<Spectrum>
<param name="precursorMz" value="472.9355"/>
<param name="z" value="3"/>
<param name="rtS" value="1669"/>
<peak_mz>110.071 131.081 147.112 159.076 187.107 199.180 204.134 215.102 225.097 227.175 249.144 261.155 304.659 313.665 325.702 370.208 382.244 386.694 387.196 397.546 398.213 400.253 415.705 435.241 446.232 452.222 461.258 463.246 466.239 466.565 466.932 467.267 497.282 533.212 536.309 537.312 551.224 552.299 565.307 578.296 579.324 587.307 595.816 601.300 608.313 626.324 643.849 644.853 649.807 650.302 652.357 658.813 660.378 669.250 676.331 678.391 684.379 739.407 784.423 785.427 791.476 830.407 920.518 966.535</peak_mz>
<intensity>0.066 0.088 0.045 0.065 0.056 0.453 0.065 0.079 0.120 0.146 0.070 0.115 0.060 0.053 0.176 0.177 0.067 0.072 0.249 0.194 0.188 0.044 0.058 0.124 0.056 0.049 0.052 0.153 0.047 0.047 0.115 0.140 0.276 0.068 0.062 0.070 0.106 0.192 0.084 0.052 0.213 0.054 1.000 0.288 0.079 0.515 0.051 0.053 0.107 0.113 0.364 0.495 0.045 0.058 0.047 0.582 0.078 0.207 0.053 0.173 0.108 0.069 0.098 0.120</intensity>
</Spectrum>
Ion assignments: y1 = 147.112, y2 = 261.155, y2++ = 131.081, y3 = 398.213, y4 = 497.282, y4++ = 249.144, y5 = 626.324, y5++ = 313.665, y6 = 739.407, y6++ = 370.208, y9 = 966.535, y10++ = 552.299, y11++ = 595.816, y11+++ = 397.546, y12++ = 652.357, y12+++ = 435.241, b2 = 227.175, b6 = 579.324, b7 = 678.391, b8 = 791.476, b9 = 920.518, y5-H2O = 608.313, y5-H2O++ = 304.659, y11-NH3++ = 587.307, y12-NH3++ = 643.849, b7-H2O = 660.378, a2 = 199.180, parent-H2O+++ = 466.932, internal-SH = 225.097, imm(H) = 110.071, parent-H2O+++ iso1 = 467.267
Top candidate: LLSHGAVIEVHNK
Posterior probability: 99%
Precursor mass error: -2.7 ppm
Share of listed intensity explained: 65%
Bonds covered: 11 of 12
Precursor neutral mass: 1415.785 Da
Order not fixed by the main ion series: G5-A6

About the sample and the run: Sample details: run type: standard. MS2 fragmentation method: HCD. The peptides are synthetic standards.